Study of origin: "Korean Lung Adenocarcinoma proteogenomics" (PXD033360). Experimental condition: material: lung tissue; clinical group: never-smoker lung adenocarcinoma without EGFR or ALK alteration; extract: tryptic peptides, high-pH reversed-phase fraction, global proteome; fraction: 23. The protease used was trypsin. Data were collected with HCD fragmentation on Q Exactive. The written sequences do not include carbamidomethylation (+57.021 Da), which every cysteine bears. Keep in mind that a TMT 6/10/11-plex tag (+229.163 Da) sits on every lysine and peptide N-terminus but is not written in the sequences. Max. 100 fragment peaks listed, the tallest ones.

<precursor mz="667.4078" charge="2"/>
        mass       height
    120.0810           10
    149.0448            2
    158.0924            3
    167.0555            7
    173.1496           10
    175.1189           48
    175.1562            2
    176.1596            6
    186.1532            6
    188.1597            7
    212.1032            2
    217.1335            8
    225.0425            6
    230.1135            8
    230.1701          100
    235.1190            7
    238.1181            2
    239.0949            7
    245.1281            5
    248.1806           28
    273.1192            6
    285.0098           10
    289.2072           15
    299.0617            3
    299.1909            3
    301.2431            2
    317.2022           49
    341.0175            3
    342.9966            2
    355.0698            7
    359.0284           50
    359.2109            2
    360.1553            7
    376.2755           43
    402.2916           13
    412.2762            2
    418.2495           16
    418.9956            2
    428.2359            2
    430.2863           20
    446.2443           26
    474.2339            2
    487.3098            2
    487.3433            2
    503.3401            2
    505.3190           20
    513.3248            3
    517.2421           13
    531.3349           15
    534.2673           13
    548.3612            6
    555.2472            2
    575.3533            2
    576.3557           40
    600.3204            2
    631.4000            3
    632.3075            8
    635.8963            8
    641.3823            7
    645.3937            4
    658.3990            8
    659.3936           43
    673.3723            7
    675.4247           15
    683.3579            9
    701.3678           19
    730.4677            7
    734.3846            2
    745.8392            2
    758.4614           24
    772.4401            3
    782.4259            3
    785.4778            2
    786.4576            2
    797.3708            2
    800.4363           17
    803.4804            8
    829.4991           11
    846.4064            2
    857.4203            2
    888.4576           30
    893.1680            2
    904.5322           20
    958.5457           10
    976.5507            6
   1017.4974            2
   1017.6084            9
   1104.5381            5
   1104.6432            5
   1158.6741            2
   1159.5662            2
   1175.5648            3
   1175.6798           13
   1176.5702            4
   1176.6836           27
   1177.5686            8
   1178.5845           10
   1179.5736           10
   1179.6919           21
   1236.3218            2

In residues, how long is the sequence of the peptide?
Length: 8 residues.

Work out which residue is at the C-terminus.
The residue is lysine (K).

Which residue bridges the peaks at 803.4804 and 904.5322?
A gap of 101.0518 fits threonine (T), residue mass 101.0477.

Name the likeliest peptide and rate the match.
SITQVAEK (prob. 99%)

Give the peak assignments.
y1 376.2755
y2 505.3190
y3 576.3557
y4 675.4247
y5 803.4804
y6 904.5322
y7 1017.6084
b1 317.2022
b2 430.2863
b3 531.3349
b4 659.3936
b5 758.4614
b6 829.4991
b7 958.5457
y2-H2O 487.3098
y5-H2O 785.4778
y5-NH3 786.4576
b2-H2O 412.2762
b3-H2O 513.3248
b4-H2O 641.3823
a1 289.2072
a2 402.2916
a3 503.3401
a4 631.4000
a5 730.4677
precursor-H2O²⁺ 658.3990
tag ion 230.1701

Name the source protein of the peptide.
E3 SUMO-protein ligase ZNF451 (ZNF451, Q9Y4E5), residues 350 to 357.